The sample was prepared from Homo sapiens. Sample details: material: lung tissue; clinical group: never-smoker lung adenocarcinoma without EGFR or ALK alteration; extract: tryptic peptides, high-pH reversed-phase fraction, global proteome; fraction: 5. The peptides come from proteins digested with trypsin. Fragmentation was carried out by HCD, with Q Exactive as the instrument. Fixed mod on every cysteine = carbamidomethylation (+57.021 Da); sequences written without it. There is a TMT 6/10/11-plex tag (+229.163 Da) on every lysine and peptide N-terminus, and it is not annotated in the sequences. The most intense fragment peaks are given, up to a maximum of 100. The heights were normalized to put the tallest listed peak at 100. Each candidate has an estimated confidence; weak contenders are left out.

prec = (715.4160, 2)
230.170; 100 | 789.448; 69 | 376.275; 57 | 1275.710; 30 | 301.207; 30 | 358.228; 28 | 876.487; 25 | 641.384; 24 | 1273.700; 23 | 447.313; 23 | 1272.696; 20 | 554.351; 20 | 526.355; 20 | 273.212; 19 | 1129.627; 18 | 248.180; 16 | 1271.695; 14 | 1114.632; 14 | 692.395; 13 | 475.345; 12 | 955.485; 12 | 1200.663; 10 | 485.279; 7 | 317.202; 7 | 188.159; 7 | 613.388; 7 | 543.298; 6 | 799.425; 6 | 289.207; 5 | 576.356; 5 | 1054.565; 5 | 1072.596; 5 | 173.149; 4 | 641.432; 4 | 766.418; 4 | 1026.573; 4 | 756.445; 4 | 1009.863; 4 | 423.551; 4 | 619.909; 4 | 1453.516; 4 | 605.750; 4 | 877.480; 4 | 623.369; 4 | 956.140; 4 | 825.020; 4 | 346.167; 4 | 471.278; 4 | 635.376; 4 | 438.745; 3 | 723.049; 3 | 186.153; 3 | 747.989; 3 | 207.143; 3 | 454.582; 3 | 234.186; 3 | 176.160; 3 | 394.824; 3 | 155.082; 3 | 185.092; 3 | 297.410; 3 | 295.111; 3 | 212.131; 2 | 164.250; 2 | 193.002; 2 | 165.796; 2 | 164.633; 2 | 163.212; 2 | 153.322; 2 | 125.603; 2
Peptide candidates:
1) AGPVSPGCVK (almost certain, 99%)
Modifications: only the fixed ones | Formula: C57[13C]8H110N14[15N]2O17S | Calculated mass: 1428.8165 Da | Mass error: +0.7 ppm | Matched intensity: 62% | Backbone bonds with an ion: 8 of 9 | Protein: Protein mono-ADP-ribosyltransferase PARP10 (PARP10, Q53GL7) | Species: Homo sapiens | Observed mass: 1428.817 Da | Stretches of unproven order: P3-V4
Peaks accounted for: 230.17 = tag ion, 789.45 = y5, 376.28 = y1, 301.21 = b1, 358.23 = b2, 876.49 = y6, 641.38 = b5, 554.35 = b4, 526.36 = a4, 273.21 = a1, 1129.63 = y9, 692.40 = y4, 475.35 = y2, 955.49 = b8, 613.39 = a5, 1054.57 = b9, 1072.60 = y8, 623.37 = b5-H2O, 635.38 = y3, 438.75 = y6²⁺, 155.08 = internal-GP, 185.09 = internal-SP